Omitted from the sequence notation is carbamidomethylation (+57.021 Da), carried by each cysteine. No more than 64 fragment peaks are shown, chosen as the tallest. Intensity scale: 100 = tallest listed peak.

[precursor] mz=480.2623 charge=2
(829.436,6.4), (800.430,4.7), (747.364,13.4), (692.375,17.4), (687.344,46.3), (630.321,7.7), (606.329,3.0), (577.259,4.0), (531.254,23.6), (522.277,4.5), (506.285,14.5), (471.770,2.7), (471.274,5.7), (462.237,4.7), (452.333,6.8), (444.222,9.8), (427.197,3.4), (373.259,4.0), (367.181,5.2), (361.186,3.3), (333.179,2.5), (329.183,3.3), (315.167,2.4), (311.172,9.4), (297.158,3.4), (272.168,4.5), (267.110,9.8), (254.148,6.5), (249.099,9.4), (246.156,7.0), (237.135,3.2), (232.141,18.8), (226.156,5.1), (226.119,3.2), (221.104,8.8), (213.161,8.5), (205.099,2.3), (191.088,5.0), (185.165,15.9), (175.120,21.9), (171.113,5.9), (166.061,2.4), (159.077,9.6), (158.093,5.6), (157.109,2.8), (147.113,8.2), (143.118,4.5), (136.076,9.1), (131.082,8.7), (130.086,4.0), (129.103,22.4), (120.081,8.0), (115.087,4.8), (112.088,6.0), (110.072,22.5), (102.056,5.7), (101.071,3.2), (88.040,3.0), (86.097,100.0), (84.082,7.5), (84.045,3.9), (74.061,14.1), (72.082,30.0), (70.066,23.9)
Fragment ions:
  175.120 y1 +R
  246.156 y2 +A
  361.186 y3 +D
  577.259 y5 +TD
  747.364 y7 +AV
  213.161 b2 +LV
  157.109 y1-H2O
  158.093 y1-NH3
  185.165 a2
  72.082 Imm-V
  74.061 Imm-T
  86.097 Imm-L/I
  88.040 Imm-D
  112.088 Imm-R-NH3
Potential peptides:
1. LVAVTDDAR: 98%
Formula: C40H70N12O15 | Theoretical neutral mass: 958.5084 Da | Mass error: +1.8 ppm | Share of listed intensity explained: 36% | Backbone bonds with an ion: 5 of 8 | Protein: Uncharacterized protein (SRIMR7_42605, A0ABY3ZHC0) | Position in protein: 259-267 | Species: Streptomyces rimosus | Observed mass: 958.510 Da | Residues whose order the peaks leave open: L1-V2, A3-V4, T5-D6

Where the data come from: Organism: Streptomyces rimosus subsp. rimosus. Recorded for this sample: material: cells. Digest: trypsin. The mass spectrometer was Q Exactive HF. Peaks come from MaxQuant's processed lists, in which most multiply charged fragments are given as 1+.